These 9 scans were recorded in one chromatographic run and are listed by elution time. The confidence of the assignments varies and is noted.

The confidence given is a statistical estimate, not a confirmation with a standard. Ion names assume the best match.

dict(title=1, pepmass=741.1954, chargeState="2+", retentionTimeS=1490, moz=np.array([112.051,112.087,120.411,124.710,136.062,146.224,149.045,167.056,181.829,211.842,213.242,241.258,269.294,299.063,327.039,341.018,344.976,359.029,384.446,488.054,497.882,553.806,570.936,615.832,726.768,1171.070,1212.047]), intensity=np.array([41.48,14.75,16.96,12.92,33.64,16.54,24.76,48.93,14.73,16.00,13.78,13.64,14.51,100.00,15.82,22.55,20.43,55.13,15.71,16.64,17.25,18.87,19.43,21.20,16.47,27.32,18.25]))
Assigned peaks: no assignments
Best hit: unassigned

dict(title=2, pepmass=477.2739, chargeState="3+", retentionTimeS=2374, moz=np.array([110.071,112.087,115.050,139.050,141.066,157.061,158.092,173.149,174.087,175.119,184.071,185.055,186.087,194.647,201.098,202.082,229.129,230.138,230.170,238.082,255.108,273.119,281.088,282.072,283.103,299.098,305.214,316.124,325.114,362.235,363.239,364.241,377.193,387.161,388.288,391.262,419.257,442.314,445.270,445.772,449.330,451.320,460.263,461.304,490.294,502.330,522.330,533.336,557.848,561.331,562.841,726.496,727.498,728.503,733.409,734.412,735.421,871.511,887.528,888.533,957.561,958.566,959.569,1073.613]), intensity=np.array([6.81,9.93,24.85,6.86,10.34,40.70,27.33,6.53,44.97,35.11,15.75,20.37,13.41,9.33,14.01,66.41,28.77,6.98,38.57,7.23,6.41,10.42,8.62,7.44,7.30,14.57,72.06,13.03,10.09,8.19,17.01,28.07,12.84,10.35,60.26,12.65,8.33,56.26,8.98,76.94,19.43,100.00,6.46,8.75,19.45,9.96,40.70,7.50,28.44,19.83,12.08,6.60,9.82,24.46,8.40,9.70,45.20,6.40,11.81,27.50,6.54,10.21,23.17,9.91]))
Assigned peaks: no assignments
Best hit: no reliable match

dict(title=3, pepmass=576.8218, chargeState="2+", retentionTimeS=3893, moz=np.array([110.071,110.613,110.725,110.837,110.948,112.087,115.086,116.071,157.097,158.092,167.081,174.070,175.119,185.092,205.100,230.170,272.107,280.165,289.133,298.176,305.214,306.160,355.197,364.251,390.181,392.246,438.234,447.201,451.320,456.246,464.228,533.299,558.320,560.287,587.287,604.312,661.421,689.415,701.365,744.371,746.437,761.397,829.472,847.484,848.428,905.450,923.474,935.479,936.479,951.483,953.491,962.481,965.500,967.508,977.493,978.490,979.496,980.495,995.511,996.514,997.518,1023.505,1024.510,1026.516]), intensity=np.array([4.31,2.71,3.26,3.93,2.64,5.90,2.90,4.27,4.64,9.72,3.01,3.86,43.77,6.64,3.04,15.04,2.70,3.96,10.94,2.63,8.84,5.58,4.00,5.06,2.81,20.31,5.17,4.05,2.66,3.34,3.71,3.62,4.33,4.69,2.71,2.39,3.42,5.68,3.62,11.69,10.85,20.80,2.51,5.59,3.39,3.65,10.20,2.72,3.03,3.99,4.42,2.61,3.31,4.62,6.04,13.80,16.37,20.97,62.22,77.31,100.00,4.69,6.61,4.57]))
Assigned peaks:
* 175.119 = y1 +R
* 306.160 = y2 +M
* 464.228 = y4 +GT
* 761.397 = y7 +PSL
* 392.246 = b1 +[+304.2071]-S
* 689.415 = b4 +PSL
* 746.437 = b5 +G
* 847.484 = b6 +T
* 158.092 = y1-NH3
* 289.133 = y2-NH3
* 390.181 = y3-NH3
* 447.201 = y4-NH3
* 560.287 = y5-NH3
* 744.371 = y7-NH3
* 558.320 = b3-H2O
* 829.472 = b6-H2O
* 364.251 = a1
* 661.421 = a4
* 280.165 = internal PSL-H2O
* 298.176 = internal PSL
* 355.197 = internal PSLG
* 456.246 = internal PSLGT
* 587.287 = internal PSLGTM
* 112.087 = imm. R-NH3
* 305.214 = intact tag
Best hit: [+304.2071]-SPSLGTMR [99%]

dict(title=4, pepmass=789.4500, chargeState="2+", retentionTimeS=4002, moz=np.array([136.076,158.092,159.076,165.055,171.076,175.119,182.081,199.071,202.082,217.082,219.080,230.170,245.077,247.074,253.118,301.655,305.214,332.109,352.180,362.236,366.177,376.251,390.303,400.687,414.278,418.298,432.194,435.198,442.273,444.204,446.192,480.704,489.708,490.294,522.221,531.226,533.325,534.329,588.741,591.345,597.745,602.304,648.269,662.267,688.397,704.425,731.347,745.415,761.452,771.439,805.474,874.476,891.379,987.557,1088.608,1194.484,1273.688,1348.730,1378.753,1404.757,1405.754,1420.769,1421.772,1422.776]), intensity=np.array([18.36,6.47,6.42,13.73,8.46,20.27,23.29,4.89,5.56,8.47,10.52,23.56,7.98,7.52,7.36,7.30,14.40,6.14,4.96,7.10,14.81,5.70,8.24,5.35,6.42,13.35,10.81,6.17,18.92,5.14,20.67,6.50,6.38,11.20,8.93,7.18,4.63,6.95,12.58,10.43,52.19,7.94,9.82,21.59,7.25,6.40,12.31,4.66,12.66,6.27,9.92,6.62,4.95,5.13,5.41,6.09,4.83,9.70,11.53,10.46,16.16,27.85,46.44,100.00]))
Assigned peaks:
* 175.119 = y1 +R
* 874.476 = y7
* 987.557 = y8 +L
* 1088.608 = y9 +T
* 362.236 = b1 +[+304.2071]-G
* 490.294 = b2 +Q
* 591.345 = b3 +T
* 704.425 = b4 +L
* 805.474 = b5 +T
* 158.092 = y1-NH3
* 305.214 = intact tag
Best hit: [+304.2071]-GQTLTLTQQQR [90%]

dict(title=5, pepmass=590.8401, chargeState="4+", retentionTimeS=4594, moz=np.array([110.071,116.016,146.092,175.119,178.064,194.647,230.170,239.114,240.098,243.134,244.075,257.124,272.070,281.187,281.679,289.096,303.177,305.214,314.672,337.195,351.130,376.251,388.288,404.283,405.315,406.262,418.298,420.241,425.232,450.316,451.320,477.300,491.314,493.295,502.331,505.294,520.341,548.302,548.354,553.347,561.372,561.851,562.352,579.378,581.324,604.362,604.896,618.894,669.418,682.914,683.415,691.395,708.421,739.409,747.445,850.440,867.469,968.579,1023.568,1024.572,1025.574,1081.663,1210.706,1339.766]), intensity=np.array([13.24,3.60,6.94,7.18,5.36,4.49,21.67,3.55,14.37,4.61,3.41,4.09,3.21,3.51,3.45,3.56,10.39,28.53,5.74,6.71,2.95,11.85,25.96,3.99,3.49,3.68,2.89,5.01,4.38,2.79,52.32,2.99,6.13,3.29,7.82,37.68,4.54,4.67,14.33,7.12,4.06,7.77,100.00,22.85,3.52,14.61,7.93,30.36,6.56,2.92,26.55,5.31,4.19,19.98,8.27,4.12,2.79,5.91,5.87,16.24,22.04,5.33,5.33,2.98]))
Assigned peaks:
* 451.320 = y1 +K[+304.2071]
* 579.378 = y2 +Q
* 739.409 = y3 +C[+57.0215]
* 867.469 = y4 +Q
* 376.251 = b1 +[+304.2071]-A
* 505.294 = b2 +E
* 604.362 = b3 +V
* 691.395 = b4 +S
* 562.352 = b5 2+ +K[+304.2071]
* 618.894 = b6 2+ +L
* 683.415 = b7 2+ +E
* 747.445 = b8 2+ +Q
* 561.372 = y2-H2O
* 281.679 = y2-NH3 2+
* 850.440 = y4-NH3
* 553.347 = b5-H2O 2+
* 477.300 = a2
* 243.134 = internal LE
* 257.124 = internal QQ
* 289.096 = internal QC[+57.0215]
* 502.331 = internal SK[+304.2071]-H2O
* 520.341 = internal SK[+304.2071]
* 305.214 = intact tag
Best hit: [+304.2071]-AEVSK[+304.2071]LEQQC[+57.0215]QK[+304.2071] [99%]

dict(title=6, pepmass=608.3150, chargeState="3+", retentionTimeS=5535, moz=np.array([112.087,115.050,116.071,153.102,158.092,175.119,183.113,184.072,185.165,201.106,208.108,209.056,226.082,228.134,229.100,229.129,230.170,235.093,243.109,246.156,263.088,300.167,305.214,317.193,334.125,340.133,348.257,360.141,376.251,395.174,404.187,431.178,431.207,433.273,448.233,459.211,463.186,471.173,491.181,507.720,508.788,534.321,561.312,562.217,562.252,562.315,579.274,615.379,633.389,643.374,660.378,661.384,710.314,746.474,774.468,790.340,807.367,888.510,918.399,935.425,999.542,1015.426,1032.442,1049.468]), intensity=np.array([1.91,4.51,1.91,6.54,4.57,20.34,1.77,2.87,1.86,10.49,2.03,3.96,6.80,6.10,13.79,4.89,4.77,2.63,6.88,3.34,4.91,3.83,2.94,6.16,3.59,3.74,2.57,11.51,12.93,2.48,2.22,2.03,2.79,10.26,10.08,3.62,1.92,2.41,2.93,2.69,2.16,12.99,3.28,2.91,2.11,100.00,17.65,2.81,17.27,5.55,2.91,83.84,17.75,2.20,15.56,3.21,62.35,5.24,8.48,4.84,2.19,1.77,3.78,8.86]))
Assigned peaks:
* 175.119 = y1 +R
* 246.156 = y2 +A
* 317.193 = y3 +A
* 448.233 = y4 +M
* 579.274 = y5 +M
* 710.314 = y6 +M
* 807.367 = y7 +P
* 404.187 = y7 2+
* 935.425 = y8 +Q
* 1049.468 = y9 +N
* 376.251 = b1 +[+304.2071]-A
* 433.273 = b2 +G
* 562.315 = b3 +E
* 661.384 = b4 +V
* 774.468 = b5 +I
* 888.510 = b6 +N
* 158.092 = y1-NH3
* 229.129 = y2-NH3
* 300.167 = y3-NH3
* 431.207 = y4-NH3
* 562.252 = y5-NH3
* 790.340 = y7-NH3
* 918.399 = y8-NH3
* 1032.442 = y9-NH3
* 643.374 = b4-H2O
* 999.542 = b7-NH3
* 348.257 = a1
* 534.321 = a3
* 633.389 = a4
* 746.474 = a5
* 201.106 = internal PM-CO
* 228.134 = internal IN
* 229.100 = internal PM
* 235.093 = internal MM-CO
* 243.109 = internal NQ
* 263.088 = internal MM
* 334.125 = internal MMA
* 360.141 = internal PMM
* 491.181 = internal PMMM
* 562.217 = internal PMMMA
* 112.087 = imm. R-NH3
* 305.214 = intact tag
Best hit: [+304.2071]-AGEVINQPMMMAAR [99%]

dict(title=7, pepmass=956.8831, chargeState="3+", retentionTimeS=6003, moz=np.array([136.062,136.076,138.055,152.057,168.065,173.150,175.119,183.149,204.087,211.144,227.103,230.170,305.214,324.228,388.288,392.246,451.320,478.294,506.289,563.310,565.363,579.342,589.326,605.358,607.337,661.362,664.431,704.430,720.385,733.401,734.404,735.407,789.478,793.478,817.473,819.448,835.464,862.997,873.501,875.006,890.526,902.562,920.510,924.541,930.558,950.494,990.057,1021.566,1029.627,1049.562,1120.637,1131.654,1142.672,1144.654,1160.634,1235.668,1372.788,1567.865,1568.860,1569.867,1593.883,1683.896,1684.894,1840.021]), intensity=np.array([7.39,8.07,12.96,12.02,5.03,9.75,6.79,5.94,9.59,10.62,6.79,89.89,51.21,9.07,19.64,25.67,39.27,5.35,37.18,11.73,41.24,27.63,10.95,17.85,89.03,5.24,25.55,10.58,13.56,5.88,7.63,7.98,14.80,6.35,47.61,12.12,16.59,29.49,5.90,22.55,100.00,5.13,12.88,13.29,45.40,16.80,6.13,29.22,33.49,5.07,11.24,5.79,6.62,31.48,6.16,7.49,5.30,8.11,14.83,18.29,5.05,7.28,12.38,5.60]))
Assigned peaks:
* 451.320 = y1 +K[+304.2071]
* 565.363 = y2 +N
* 664.431 = y3 +V
* 793.478 = y4 +E
* 890.526 = y5 +P
* 1021.566 = y6 +M
* 1120.637 = y7 +V
* 1235.668 = y8 +D
* 862.997 = y10 2+ +GK[+304.2071]
* 1840.021 = y11 +D
* 920.510 = y11 2+
* 1131.654 = y15 2+
* 392.246 = b1 +[+304.2071]-S
* 506.289 = b2 +N
* 607.337 = b3 +T
* 817.473 = b5 +PI
* 930.558 = b6 +L
* 1029.627 = b7 +V
* 1144.654 = b8 +D
* 875.006 = b11 2+ +GK[+304.2071]D
* 924.541 = b12 2+ +V
* 990.057 = b13 2+ +M
* 873.501 = y5-NH3
* 589.326 = b3-H2O
* 478.294 = a2
* 579.342 = a3
* 789.478 = a5
* 902.562 = a6
* 183.149 = internal PI-CO
* 211.144 = internal PI
* 227.103 = internal PE
* 324.228 = internal PIL
* 605.358 = internal DGK[+304.2071]
* 704.430 = internal VDGK[+304.2071]
* 720.385 = internal DGK[+304.2071]D
* 305.214 = intact tag
Best hit: [+304.2071]-SNTPILVDGK[+304.2071]DVMPEVNK[+304.2071] [99%]

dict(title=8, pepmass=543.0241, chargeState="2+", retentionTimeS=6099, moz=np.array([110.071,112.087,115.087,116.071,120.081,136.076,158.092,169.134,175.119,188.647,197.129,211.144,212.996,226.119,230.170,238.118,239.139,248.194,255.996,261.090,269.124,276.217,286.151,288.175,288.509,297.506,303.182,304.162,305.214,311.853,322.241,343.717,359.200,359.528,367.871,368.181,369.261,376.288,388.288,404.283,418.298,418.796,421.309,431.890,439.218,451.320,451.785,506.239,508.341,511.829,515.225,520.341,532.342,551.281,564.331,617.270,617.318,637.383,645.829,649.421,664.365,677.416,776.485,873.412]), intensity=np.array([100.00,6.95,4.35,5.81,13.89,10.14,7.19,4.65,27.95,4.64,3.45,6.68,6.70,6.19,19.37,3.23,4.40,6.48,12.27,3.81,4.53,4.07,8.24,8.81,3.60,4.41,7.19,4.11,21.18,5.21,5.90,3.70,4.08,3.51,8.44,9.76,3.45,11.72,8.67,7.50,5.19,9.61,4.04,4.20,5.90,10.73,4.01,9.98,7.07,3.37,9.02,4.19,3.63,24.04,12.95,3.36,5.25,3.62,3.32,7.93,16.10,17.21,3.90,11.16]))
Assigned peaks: no assignments
Best hit: not identified

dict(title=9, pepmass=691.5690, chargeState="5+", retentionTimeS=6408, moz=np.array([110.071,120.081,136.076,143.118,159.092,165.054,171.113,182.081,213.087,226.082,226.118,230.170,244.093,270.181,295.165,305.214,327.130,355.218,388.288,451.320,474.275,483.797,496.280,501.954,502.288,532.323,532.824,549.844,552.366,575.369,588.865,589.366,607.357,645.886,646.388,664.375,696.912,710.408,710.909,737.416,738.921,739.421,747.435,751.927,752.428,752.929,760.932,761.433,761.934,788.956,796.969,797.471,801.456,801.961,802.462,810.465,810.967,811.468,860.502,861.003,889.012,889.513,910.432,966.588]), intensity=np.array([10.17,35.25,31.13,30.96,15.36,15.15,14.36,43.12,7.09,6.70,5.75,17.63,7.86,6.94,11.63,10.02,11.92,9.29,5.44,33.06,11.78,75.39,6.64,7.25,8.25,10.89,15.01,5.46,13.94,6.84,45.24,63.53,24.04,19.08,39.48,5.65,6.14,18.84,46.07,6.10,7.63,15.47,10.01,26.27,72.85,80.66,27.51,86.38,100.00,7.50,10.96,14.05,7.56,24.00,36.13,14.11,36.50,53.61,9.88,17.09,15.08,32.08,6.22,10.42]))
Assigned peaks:
* 451.320 = y1 +K[+304.2071]
* 552.366 = y2 +T
* 549.844 = b4 2+
* 607.357 = b5 2+ +D
* 737.416 = b7 2+ +PY
* 120.081 = imm. F
* 136.076 = imm. Y
* 159.092 = imm. W
* 305.214 = intact tag
Best hit: [+304.2071]-TYPK[+304.2071]DPYQEEEWPQGFGQLTK[+304.2071] [90%]

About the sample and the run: The material is from Homo sapiens. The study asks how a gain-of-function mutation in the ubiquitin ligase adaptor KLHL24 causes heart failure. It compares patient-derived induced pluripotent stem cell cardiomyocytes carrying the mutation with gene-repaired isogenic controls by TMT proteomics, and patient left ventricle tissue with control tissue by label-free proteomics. Digestion of the proteins employed trypsin. Acquisition details: instrument Orbitrap Exploris 480, fragmentation HCD.